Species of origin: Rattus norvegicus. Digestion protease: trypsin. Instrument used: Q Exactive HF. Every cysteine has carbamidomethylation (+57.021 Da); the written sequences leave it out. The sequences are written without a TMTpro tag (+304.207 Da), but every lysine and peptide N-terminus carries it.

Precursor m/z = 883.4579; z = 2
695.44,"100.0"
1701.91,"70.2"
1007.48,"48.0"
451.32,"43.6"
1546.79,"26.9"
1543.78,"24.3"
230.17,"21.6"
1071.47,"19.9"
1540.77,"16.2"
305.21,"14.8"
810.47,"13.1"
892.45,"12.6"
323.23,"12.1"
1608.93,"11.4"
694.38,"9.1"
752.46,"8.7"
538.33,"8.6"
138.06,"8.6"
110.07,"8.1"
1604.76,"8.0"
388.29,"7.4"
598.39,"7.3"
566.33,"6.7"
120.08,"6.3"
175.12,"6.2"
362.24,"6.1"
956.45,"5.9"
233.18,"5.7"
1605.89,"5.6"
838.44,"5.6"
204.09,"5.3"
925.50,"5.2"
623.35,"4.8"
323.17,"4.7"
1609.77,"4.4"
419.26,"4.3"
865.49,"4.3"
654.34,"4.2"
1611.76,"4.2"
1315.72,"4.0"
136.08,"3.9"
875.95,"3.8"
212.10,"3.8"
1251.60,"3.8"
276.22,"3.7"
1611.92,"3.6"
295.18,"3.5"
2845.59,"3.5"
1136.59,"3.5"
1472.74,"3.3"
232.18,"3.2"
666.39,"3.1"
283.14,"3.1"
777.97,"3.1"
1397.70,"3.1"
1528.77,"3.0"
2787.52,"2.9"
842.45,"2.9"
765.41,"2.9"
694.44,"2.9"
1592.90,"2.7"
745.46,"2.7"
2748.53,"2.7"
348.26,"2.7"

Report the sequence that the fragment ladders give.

The precursor m/z of 883.4579 at charge 2+ translates to a neutral mass of 1764.901 Da.

Here is the y series, read from the C-terminus and starting from water plus a proton (19.018):
y1 451.32: +432.30 = K(+304.21)
y2 598.39: +147.07 = F
y3 695.44: +97.05 = P
y4 810.47: +115.03 = D
y5 925.50: +115.03 = D
End of the y ladder to MH+: 840.41 = an unresolved gap

The b ions, taken from the N-terminus, build up from a proton (1.007):
b1 362.24: +361.23 = G with the terminal +304.21
b2 419.26: +57.02 = G
b3 566.33: +147.07 = F
b4 623.35: +57.02 = G
b5 694.38: +71.03 = A
b7 956.45: +262.07 = possibly D + M(+15.99), or M + M
b8 1071.47: +115.02 = D
Delta mass, final b ion to full peptide (MH+ minus water): 676.43 = an unresolved gap

The complement of y 925.50 lies 147.04 from b 694.38: M(+15.99)

Peptide matched to the spectrum: GGFGAM[Oxidation]DDPFK, computed mass 1764.900 Da.

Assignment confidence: 99%
Peak labels:
ion	m/z
imm F	120.08
cleaved tag	305.21
b1	362.24
b2	419.26
y1	451.32
a3	538.33
b3	566.33
y2	598.39
b4	623.35
a5	666.39
b5	694.38
y3	695.44
y4	810.47
b7-CH4SO	892.45
y5	925.50
b7	956.45
b8-CH4SO	1007.48
b8	1071.47
y8-CH4SO	1136.59
b10-CH4SO	1251.60